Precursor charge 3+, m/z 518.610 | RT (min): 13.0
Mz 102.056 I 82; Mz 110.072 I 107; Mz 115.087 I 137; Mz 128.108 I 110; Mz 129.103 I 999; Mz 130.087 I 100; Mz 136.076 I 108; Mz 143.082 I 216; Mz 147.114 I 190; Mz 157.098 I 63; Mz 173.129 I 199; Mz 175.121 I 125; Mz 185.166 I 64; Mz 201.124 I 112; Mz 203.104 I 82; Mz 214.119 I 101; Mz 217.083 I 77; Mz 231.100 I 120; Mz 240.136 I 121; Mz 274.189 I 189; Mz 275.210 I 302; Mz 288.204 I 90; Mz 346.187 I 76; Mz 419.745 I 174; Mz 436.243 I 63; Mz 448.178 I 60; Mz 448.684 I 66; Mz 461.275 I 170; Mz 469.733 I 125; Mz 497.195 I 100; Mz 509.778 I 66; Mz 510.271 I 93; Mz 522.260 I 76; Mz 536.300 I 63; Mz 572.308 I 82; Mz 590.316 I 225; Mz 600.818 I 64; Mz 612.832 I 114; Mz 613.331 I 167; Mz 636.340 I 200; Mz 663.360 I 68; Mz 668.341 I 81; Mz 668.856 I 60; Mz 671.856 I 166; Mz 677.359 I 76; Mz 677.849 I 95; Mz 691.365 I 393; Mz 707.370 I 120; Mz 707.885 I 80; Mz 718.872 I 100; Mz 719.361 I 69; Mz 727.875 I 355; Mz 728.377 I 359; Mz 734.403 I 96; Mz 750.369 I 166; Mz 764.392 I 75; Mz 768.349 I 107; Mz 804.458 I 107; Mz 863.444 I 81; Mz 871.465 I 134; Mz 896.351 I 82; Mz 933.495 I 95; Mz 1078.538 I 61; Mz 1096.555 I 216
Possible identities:
1. VTEKYELTEADKK | confident
Theoretical neutral mass: 1552.7985 Da | Cleavages seen: 11 of 12 | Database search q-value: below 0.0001 | From protein: sulfate adenylyltransferase (sat, A0A4P6HMC6) | Protein positions: 117-129 | Observed mass: 1552.808 Da
Fragment assignments: 102.056 (immonium E), 129.103 (y1-H2O), 130.087 (y1-NH3), 136.076 (immonium Y), 147.114 (y1), 173.129 (a2), 201.124 (b2), 275.210 (y2), 346.187 (y6^2), 461.275 (y4), 522.260 (int. TEKY), 572.308 (y5-H2O), 590.316 (y5), 612.832 (y10^2), 613.331 (y10^2 iso1), 668.341 (y11-H2O^2), 677.359 (y11^2), 691.365 (y6), 718.872 (y12-H2O^2), 719.361 (y12-NH3^2), 727.875 (y12^2), 728.377 (y12^2 iso1), 750.369 (b6), 804.458 (y7), 863.444 (b7), 933.495 (y8), 1078.538 (y9-H2O), 1096.555 (y9)

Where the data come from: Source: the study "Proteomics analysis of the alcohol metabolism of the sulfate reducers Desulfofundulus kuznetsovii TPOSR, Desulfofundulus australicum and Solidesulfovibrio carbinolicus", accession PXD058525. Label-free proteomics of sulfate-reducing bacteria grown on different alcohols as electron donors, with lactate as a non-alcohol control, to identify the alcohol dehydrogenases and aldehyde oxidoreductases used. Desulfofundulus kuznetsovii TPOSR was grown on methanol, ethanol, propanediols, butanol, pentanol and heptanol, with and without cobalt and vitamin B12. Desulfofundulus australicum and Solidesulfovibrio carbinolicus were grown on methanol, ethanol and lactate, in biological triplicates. Mid-exponential cells pelleted, sonicated, reduced (DTT), urea-denatured, acrylamide-alkylated, protein aggregation capture on magnetic beads, on-bead trypsin digestion, C8 cleanup; label-free nLC-MS/MS on Orbitrap Exploris 480. Conditions of this sample: material: cells; genotype: wild type; treatment: electron donor: methanol; dose: 20 mM; medium: sulfate basal medium with cobalt and vitamin B12; time: mid-exponential phase. Proteins were subjected to digestion with trypsin. Tandem mass spectra were obtained on Orbitrap Exploris 480 by means of HCD fragmentation.